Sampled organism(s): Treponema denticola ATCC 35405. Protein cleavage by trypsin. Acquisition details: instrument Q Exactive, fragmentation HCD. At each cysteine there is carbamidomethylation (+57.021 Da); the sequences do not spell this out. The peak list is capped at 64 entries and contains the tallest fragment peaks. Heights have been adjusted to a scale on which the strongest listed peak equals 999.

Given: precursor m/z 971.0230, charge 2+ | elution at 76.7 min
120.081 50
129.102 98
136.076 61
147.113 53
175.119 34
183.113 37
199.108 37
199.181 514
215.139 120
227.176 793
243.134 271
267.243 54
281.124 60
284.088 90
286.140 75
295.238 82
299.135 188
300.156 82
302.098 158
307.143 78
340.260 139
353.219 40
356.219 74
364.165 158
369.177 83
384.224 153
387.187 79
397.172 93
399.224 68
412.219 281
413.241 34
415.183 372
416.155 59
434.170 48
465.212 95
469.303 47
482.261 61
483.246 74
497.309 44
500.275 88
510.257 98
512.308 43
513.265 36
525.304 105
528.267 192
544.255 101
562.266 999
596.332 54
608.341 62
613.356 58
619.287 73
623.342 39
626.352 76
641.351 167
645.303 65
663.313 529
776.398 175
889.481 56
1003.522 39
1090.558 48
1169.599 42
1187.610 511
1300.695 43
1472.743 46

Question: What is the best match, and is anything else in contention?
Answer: ILLEGDIPSNIITPTGCK
How sure: 0.99

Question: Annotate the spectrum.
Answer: 147.11 is y1, 307.14 is y2, 364.17 is y3, 465.21 is y4, 562.27 is y5, 663.31 is y6, 776.40 is y7, 889.48 is y8, 1003.52 is y9, 1090.56 is y10, 1187.61 is y11, 1300.70 is y12, 1472.74 is y14, 227.18 is b2, 340.26 is b3, 469.30 is b4, 641.35 is b6, 129.10 is y1-H2O, 544.26 is y5-H2O, 645.30 is y6-H2O, 1169.60 is y11-H2O, 623.34 is b6-H2O, 199.18 is a2, 613.36 is a6, 199.11 is int TP, 215.14 is int IT, 243.13 is int LE, 281.12 is int PSN-H2O, 284.09 is int EGD-H2O, 286.14 is int GDI, 299.14 is int PSN, 300.16 is int LEG, 302.10 is int EGD, 356.22 is int LLE, 412.22 is int IPSN, 413.24 is int LLEG, 415.18 is int LEGD, 525.30 is int PSNII, 626.35 is int PSNIIT